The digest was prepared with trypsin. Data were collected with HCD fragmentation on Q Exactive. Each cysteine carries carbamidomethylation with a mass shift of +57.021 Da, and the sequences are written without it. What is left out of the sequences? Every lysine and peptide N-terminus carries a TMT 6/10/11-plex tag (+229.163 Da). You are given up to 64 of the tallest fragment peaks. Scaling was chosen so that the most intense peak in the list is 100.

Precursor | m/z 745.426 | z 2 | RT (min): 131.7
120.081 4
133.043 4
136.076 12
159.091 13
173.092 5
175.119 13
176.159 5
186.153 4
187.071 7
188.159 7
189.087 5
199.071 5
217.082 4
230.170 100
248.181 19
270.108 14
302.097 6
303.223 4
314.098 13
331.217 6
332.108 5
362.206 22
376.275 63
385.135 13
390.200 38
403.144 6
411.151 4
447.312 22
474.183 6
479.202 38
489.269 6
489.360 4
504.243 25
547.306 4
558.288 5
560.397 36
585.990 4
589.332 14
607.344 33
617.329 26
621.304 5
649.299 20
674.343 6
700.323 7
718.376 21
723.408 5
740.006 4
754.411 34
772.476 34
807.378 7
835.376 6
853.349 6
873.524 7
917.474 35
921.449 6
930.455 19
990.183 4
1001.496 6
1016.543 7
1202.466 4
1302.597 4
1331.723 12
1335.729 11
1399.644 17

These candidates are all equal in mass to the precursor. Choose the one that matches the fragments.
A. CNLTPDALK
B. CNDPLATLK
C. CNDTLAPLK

A
How many b and y ions does each candidate match? 11 for A, 5 for B and 5 for C.

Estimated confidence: 99%
Fragment annotation:
230.170  tag ion
376.275  y(1)
390.200  b(1)
560.397  y(3)
772.476  y(5)
617.329  b(3)
504.243  b(2)
362.206  a(1)
718.376  b(4)
930.455  b(6)
589.332  a(3)
873.524  y(6)
1001.496  b(7)
489.360  y(2)
133.043  Imm-C(cam)